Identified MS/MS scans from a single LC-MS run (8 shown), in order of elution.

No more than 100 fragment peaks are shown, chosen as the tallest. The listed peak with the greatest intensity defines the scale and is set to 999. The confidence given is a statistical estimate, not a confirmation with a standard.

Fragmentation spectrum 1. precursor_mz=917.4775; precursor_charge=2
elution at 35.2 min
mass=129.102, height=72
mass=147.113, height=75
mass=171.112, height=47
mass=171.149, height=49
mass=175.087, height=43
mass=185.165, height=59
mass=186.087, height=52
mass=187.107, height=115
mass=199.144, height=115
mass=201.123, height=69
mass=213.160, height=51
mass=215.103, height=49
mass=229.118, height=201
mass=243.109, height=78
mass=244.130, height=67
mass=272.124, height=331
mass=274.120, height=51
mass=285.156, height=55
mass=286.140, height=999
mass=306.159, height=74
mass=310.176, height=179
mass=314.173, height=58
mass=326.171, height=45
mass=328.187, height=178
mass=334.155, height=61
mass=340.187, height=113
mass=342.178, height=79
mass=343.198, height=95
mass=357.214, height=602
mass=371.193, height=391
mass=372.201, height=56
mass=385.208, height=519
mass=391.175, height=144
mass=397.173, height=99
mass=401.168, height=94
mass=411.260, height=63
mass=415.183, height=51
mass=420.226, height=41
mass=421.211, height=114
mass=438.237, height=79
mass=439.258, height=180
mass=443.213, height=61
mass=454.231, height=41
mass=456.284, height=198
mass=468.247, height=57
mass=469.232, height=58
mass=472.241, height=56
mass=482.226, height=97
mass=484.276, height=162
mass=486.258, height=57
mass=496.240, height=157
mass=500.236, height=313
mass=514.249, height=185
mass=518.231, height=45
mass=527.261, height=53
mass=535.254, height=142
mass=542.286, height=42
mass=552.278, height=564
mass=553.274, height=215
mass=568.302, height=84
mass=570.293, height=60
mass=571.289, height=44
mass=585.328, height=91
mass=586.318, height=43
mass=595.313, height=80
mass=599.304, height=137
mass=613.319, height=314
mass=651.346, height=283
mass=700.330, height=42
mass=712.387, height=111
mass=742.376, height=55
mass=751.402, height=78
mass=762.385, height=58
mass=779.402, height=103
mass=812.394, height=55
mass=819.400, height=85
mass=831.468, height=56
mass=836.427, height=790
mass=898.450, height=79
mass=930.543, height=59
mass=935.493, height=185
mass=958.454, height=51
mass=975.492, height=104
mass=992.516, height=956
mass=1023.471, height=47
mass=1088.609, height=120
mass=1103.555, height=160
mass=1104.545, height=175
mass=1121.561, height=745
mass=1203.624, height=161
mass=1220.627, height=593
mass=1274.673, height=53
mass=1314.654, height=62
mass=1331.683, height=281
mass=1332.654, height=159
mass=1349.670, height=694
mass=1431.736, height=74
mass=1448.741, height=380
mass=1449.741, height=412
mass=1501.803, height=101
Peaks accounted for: 129.102 y1-18, 147.113 y1, 171.112 b2, 171.149 int. VV-28, 186.087 int. GQ, 187.107 int. DV-28, 199.144 int. VV, 201.123 int. VE-28, 215.103 int. DV, 229.118 int. VE, 243.109 int. NQ, 272.124 int. GDV, 285.156 int. VGQ, 286.140 b3, 310.176 y2, 314.173 int. DVV, 328.187 int. VVE, 342.178 int. QVN, 357.214 a4, 371.193 int. GDVV, 385.208 b4, 415.183 int. EVEG, 420.226 y3-18, 421.211 y3-17, 438.237 y3, 443.213 int. DVVE, 456.284 a5, 468.247 y8(2+), 484.276 b5, 535.254 y4-17, 552.278 y4, 585.328 a6, 595.313 b6-18, 613.319 b6, 651.346 y5, 712.387 b7, 762.385 y6-17, 779.402 y6, 819.400 y7-17, 836.427 y7, 898.450 b9, 935.493 y8, 975.492 y9-17, 992.516 y9, 1103.555 y10-18, 1121.561 y10, 1220.627 y11, 1332.654 y12-17, 1349.670 y12, 1448.741 y13, 1449.741 y13 13C
Peptide matches: {"IGDVVEVEGVGQVNQYK as its M+1 isotope": "99%"}
PTMs: none
Elemental formula: C80H129N21O28
Calculated monoisotopic mass: 1831.9316 Da
Backbone bonds with an ion: 15 of 16
Measured neutral mass: 1832.940 Da (M+1 peak)

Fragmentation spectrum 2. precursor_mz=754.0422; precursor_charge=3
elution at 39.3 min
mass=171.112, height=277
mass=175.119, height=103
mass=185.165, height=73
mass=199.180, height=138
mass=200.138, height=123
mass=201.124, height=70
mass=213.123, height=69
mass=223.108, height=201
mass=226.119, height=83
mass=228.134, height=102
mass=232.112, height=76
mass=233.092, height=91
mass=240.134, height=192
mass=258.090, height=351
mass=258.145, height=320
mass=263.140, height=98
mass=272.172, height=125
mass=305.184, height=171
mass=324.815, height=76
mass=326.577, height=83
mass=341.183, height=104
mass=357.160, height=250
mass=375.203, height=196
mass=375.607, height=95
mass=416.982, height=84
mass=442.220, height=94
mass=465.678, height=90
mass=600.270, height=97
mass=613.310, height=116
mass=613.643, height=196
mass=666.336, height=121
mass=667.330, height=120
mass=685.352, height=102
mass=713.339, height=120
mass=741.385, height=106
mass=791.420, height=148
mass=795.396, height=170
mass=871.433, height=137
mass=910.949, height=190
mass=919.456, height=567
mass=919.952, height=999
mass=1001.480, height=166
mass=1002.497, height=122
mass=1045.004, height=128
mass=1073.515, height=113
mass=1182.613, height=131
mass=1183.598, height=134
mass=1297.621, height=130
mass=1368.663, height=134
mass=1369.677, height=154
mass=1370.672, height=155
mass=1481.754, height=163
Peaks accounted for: 171.112 b2, 240.134 b3-18, 258.145 b3, 305.184 y3, 357.160 int. PC(+57.02)V, 741.385 y14(2+), 910.949 y17-17(2+), 919.456 y17(2+), 919.952 y17(2+) 13C, 1182.613 y11, 1297.621 y12, 1368.663 y13, 1369.677 y13 13C, 1370.672 y13 13C2, 1481.754 y14
Peptide matches: {"LGSYPC(+57.02)VLADGSKAEELYGTK as its M+2 isotope": "90%"}
PTMs: carbamidomethylation on C6
Elemental formula: C99H156N24O34S
Calculated monoisotopic mass: 2257.0936 Da
Backbone bonds with an ion: 8 of 20
Measured neutral mass: 2259.105 Da (M+2 peak)

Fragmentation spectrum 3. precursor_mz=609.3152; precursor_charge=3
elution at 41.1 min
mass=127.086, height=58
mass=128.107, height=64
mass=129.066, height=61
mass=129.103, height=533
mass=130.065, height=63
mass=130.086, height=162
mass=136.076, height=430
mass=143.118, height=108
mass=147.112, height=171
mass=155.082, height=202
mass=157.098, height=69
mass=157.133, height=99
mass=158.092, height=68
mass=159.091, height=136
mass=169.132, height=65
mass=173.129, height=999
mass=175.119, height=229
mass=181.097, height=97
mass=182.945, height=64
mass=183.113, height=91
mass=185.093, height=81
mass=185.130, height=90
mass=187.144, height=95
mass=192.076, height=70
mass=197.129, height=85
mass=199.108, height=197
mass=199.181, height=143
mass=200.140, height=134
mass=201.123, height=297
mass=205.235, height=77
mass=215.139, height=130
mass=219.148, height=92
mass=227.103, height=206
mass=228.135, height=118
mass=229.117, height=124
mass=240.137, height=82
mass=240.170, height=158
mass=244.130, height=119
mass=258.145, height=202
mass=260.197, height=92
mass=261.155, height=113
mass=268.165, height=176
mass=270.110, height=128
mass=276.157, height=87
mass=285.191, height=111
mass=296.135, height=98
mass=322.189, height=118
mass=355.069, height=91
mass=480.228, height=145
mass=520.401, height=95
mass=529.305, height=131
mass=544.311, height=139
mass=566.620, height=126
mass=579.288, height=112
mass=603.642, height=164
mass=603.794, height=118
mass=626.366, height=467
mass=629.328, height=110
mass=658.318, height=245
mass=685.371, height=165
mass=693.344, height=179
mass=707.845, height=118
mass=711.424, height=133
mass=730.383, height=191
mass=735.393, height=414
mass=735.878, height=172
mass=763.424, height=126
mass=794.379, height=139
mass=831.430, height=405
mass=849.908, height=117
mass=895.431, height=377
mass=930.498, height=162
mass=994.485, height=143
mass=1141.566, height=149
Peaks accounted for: 158.092 y1-17, 173.129 a2, 175.119 y1, 183.113 b2-18, 201.123 b2, 268.165 int. PGI, 270.110 int. DPG, 480.228 y4, 579.288 y5, 693.344 y6, 730.383 y7-64, 794.379 y7, 831.430 b8, 895.431 y8, 930.498 b9, 994.485 y9, 1141.566 y10
Peptide matches: {"SITDPGIFVTTNVM(+15.99)GTR as its M+1 isotope": "99%"}
PTMs: oxidation on M14
Elemental formula: C78H129N21O27S
Calculated monoisotopic mass: 1823.9087 Da
Backbone bonds with an ion: 9 of 16
Measured neutral mass: 1824.924 Da (M+1 peak)

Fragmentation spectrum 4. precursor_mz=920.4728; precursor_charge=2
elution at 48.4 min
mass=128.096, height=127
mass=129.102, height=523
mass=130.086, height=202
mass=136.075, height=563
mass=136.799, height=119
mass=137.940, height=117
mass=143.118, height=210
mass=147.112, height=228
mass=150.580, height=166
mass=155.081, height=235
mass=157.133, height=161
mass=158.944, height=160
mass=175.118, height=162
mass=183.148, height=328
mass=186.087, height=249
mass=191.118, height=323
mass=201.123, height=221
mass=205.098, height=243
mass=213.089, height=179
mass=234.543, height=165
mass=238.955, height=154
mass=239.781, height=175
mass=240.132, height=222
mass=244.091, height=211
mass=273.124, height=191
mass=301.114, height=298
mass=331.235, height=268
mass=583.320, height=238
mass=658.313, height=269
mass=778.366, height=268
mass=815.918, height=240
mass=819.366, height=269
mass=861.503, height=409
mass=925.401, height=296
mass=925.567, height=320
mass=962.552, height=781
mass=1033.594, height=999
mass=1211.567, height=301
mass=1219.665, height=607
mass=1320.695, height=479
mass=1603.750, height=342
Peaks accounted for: 129.102 y1-18, 130.086 y1-17, 147.112 y1, 186.087 int. GGA, 191.118 a2, 244.091 int. GAD, 301.114 int. GGAD, 331.235 y3, 861.503 y9, 962.552 y10, 1033.594 y11, 1219.665 y12
Peptide matches: {"AFGGADTWATSSTIAAAIK as its M+1 isotope": "90%"}
PTMs: none
Elemental formula: C82H127N21O27
Calculated monoisotopic mass: 1837.9210 Da
Backbone bonds with an ion: 6 of 18
Measured neutral mass: 1838.931 Da (M+1 peak)

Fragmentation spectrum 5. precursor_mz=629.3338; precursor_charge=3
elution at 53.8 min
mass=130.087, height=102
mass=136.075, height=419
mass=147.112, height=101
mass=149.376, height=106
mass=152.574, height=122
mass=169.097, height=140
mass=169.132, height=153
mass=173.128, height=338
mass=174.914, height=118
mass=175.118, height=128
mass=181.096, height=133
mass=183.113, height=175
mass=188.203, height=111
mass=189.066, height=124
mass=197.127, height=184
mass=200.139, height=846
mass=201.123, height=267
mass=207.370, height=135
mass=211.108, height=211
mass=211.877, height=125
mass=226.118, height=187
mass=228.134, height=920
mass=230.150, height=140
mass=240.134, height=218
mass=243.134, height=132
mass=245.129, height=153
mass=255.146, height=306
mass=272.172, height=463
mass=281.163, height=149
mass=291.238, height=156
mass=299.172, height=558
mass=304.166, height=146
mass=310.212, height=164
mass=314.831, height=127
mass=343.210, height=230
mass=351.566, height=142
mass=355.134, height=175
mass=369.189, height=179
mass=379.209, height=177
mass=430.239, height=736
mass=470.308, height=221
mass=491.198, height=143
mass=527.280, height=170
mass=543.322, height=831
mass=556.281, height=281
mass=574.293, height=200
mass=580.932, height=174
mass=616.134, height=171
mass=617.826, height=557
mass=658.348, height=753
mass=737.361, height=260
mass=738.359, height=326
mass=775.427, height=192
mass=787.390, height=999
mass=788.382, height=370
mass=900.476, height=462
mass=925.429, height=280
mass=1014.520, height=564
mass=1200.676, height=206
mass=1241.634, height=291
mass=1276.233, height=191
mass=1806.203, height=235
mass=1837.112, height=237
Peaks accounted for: 169.097 int. AP, 173.128 int. IS-28, 175.118 y1, 183.113 int. IS-18, 200.139 a2, 201.123 int. IS, 211.108 b2-17, 228.134 b2, 243.134 int. LE, 255.146 y2-17, 272.172 y2, 281.163 b3-18, 299.172 b3, 343.210 y3, 430.239 y4, 543.322 y5, 658.348 y6, 787.390 y7, 900.476 y8, 1014.520 y9, 1241.634 y12
Peptide matches: {"NLAPTFGGINLEDISAPR as its M+1 isotope": "99%"}
PTMs: none
Elemental formula: C83H133N23O27
Calculated monoisotopic mass: 1883.9741 Da
Backbone bonds with an ion: 12 of 17
Measured neutral mass: 1884.980 Da (M+1 peak)

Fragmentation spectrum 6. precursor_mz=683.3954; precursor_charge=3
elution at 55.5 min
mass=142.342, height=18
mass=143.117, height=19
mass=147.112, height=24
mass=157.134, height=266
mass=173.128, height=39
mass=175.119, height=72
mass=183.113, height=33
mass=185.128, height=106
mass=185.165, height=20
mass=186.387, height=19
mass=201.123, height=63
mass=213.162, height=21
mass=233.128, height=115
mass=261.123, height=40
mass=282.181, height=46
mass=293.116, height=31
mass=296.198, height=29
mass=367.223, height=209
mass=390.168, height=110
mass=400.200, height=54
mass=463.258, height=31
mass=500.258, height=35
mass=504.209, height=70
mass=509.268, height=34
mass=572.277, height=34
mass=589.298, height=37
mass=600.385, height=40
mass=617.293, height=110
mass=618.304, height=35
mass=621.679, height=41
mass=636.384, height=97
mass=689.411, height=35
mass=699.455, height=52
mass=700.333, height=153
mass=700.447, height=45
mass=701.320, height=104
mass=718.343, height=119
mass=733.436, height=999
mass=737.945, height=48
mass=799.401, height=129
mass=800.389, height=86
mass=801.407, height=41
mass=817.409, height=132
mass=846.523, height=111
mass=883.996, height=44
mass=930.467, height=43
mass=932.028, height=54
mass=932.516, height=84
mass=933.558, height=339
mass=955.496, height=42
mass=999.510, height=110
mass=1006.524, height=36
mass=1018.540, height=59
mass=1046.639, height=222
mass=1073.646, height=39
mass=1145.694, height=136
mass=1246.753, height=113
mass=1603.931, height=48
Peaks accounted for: 157.134 a2, 173.128 int. TV-28, 175.119 y1, 183.113 int. TV-18, 185.128 b2, 185.165 int. VI-28, 201.123 int. TV, 213.162 int. VI, 233.128 int. PY-28, 261.123 int. PY, 282.181 b3, 293.116 int. YE, 367.223 y6(2+), 390.168 int. PYE, 504.209 int. PYEN, 617.293 int. PYENL, 636.384 y5, 718.343 int. PYENLT, 733.436 y6, 801.407 b7, 846.523 y7, 932.028 y16(2+), 933.558 y8, 1046.639 y9, 1145.694 y10, 1246.753 y11
Peptide matches: {"ALPYENLTVISLPGYLKR as its M+1 isotope": "90%", "ALPYEN(+0.98)LTVISLPGYLKR": "10%"}
PTMs: none
Elemental formula: C96H155N23O26
Calculated monoisotopic mass: 2046.1514 Da
Backbone bonds with an ion: 10 of 17
Measured neutral mass: 2047.164 Da (M+1 peak)

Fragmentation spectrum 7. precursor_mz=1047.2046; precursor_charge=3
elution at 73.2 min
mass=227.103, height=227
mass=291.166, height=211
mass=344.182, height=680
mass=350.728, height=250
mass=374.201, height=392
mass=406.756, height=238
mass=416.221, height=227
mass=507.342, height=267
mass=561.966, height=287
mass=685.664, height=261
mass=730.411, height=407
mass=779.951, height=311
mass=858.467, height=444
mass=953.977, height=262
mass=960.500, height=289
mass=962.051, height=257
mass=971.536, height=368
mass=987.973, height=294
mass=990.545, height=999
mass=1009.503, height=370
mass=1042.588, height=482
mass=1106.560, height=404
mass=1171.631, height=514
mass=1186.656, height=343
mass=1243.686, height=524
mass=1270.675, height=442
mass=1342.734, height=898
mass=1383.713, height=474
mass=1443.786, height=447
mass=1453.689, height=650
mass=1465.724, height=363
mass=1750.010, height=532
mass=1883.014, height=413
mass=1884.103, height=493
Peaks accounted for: 730.411 y7, 858.467 y8, 1042.588 y10, 1171.631 y11, 1453.689 b12
Peptide matches: {"LPYGPLYEEDYIKDTAVEAIQEGINVAK as its M+1 isotope": "90%"}
PTMs: none
Elemental formula: C143H220N32O47
Calculated monoisotopic mass: 3137.5809 Da
Backbone bonds with an ion: 5 of 27
Measured neutral mass: 3138.592 Da (M+1 peak)

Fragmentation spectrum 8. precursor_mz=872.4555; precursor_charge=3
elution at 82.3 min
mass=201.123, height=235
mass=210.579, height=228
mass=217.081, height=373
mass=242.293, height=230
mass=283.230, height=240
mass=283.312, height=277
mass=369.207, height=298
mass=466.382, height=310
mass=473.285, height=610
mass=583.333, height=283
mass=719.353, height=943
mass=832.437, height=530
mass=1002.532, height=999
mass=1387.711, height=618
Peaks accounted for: 201.123 int. VT, 217.081 b2, 473.285 y4, 719.353 y6, 832.437 y7, 1002.532 y9, 1387.711 y13
Peptide matches: {"TDVVTAEGLDIIGNDVGLIMDQAVR as its M+1 isotope": "90%"}
PTMs: none
Elemental formula: C111H188N30O40S
Calculated monoisotopic mass: 2613.3320 Da
Backbone bonds with an ion: 6 of 24
Measured neutral mass: 2614.345 Da (M+1 peak)

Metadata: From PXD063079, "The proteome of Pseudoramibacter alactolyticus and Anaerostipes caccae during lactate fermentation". Organisms in this study: Anaerostipes caccae and Pseudoramibacter alactolyticus. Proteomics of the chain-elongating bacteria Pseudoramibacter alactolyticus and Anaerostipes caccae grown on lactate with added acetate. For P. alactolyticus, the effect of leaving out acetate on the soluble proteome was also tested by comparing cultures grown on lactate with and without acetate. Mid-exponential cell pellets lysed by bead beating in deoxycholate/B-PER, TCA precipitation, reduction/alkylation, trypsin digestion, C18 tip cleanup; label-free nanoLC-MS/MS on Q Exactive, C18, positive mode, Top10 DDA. Conditions of this sample: material: cells; time: mid-exponential phase. Proteolysis was carried out with trypsin. MS2 spectra: HCD, acquired on Q Exactive.